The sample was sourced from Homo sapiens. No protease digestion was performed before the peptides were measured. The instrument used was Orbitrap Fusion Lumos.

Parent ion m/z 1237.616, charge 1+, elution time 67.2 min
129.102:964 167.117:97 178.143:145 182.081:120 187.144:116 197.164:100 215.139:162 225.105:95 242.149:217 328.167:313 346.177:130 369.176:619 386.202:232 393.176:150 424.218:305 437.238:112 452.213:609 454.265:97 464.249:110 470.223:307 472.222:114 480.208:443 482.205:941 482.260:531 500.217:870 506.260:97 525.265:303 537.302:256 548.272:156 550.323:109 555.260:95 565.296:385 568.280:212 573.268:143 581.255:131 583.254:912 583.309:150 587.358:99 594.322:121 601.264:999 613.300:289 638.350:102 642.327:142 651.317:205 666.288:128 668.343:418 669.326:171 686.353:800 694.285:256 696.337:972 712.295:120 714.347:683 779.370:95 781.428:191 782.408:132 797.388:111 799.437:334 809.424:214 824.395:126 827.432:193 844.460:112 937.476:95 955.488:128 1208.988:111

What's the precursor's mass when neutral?
The calculation (m/z − 1.00728) × 1 returns 1236.609 Da.

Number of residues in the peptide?
Residues: 10.

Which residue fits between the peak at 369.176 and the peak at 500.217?
The difference is 131.041, which corresponds to methionine (M), residue mass 131.040.

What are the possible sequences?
{"(pyro)-QEKMTILQTY": "very strong"}

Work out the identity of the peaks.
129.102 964 unknown
167.117 97 unknown
178.143 145 unknown
182.081 120 y1+
187.144 116 unknown
197.164 100 unknown
215.139 162 unknown
225.105 95 unknown
242.149 217 unknown
328.167 313 int. MTI-H2O
346.177 130 int. MTI
369.176 619 b3+
386.202 232 unknown
393.176 150 y3-H2O+
424.218 305 unknown
437.238 112 unknown
452.213 609 unknown
454.265 97 unknown
464.249 110 unknown
470.223 307 unknown
472.222 114 a4+
480.208 443 unknown
482.205 941 unknown
482.260 531 unknown
500.217 870 b4+
506.260 97 y4-H2O+
525.265 303 unknown
537.302 256 unknown
548.272 156 unknown
550.323 109 unknown
555.260 95 unknown
565.296 385 unknown
568.280 212 unknown
573.268 143 a5+
581.255 131 unknown
583.254 912 b5-H2O+
583.309 150 unknown
587.358 99 unknown
594.322 121 unknown
601.264 999 b5+
613.300 289 unknown
638.350 102 unknown
642.327 142 unknown
651.317 205 unknown
666.288 128 unknown
668.343 418 unknown
669.326 171 unknown
686.353 800 a6+
694.285 256 unknown
696.337 972 b6-H2O+
712.295 120 unknown
714.347 683 b6+
779.370 95 unknown
781.428 191 unknown
782.408 132 unknown
797.388 111 unknown
799.437 334 a7+
809.424 214 b7-H2O+
824.395 126 unknown
827.432 193 b7+
844.460 112 unknown
937.476 95 b8-H2O+
955.488 128 b8+
1208.988 111 unknown

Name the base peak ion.
The identity of the m/z 601.264 peak is b5+: the first 5 residues (QEKMT), charge 1+.